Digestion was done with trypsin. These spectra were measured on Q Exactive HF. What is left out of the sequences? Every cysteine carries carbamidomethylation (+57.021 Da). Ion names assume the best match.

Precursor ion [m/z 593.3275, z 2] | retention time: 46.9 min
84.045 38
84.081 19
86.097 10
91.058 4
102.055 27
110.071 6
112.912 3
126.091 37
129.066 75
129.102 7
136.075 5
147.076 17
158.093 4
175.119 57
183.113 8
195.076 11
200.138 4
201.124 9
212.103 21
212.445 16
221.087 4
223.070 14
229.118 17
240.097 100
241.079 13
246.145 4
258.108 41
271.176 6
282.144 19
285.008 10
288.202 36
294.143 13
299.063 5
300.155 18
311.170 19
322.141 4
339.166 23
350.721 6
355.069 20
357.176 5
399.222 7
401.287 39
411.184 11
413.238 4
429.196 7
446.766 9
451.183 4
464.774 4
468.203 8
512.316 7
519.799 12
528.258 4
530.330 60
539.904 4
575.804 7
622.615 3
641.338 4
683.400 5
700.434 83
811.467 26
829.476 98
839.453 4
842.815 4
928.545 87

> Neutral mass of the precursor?
(m/z − 1.00728) × 2 = 1184.640 Da.

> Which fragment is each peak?
- 175.119: y1
- 288.202: y2
- 401.287: y3
- 530.330: y4
- 700.434: y5
- 350.721: y5^2+
- 829.476: y6
- 928.545: y7
- 464.774: y7^2+
- 258.108: b2
- 357.176: b3
- 158.093: y1-NH3
- 271.176: y2-NH3
- 512.316: y4-H2O
- 683.400: y5-NH3
- 811.467: y6-H2O
- 519.799: y8-H2O^2+
- 240.097: b2-H2O
- 241.079: b2-NH3
- 339.166: b3-H2O
- 468.203: b4-H2O
- 102.055: a1
- 201.124: internal VE-CO
- 229.118: internal VE
- 282.144: internal EK(+42.01)-H2O
- 300.155: internal EK(+42.01)
- 399.222: internal VEK(+42.01)
- 411.184: internal EK(+42.01)E-H2O
- 413.238: internal K(+42.01)EL
- 429.196: internal EK(+42.01)E
- 84.045: imm. E-H2O
- 86.097: imm. L/I
- 126.091: imm. K(ac)-NH3

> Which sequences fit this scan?
1. EQVEK(+42.01)ELLR, almost certain, 99%

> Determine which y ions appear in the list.
y1, y2, y3, y4, y5, y6 and y7.

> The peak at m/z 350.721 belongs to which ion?
The ion y5^2+ gives the peak at m/z 350.721; it corresponds to the last 5 residues (KELLR), charge 2+.

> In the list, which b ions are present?
b2 and b3.

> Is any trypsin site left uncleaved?
No, none.